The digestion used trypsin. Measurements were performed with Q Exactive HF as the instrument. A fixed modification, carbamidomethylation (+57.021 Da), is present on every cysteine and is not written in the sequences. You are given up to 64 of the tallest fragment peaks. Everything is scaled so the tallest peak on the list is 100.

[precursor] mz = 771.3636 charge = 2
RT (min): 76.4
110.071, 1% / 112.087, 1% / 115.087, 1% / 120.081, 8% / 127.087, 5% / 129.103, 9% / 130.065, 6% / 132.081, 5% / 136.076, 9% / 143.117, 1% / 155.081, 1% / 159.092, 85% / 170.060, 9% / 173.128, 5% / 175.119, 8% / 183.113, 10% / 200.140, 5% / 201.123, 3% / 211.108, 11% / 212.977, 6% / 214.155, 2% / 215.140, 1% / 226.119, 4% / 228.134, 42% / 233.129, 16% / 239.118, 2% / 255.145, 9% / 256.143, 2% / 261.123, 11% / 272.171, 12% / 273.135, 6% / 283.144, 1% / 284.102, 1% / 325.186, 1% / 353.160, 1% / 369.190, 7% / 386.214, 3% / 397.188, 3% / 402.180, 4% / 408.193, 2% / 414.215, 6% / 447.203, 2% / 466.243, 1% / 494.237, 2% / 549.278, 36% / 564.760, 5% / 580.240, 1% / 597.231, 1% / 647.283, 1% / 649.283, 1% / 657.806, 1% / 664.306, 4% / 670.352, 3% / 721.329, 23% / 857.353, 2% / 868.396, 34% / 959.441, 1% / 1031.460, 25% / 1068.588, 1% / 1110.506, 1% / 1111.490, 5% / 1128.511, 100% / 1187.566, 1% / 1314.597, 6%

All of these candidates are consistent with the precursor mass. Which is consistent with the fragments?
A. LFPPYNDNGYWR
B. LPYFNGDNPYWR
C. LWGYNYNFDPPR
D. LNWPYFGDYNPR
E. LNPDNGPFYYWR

Choice D, LNWPYFGDYNPR.

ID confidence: 99%
Annotation: y1 (175.119), y2 (272.171), y3 (386.214), y4 (549.278), y5 (664.306), y6 (721.329), y7 (868.396), y8 (1031.460), y9 (1128.511), y9^2 (564.760), y10 (1314.597), y10^2 (657.806), b2 (228.134), b3 (414.215), y2-17 (255.145), y3-17 (369.190), y5-17 (647.283), y9-18 (1110.506), y9-17 (1111.490), y10-17^2 (649.283), b2-17 (211.108), b3-17 (397.188), b4-17 (494.237), a2 (200.140), int(PY-28) (233.129), int(PY) (261.123), int(PYF) (408.193), int(WPY) (447.203), int(PYFGD) (580.240), R-17 immonium (112.087), F immonium (120.081), Y immonium (136.076), W immonium (159.092)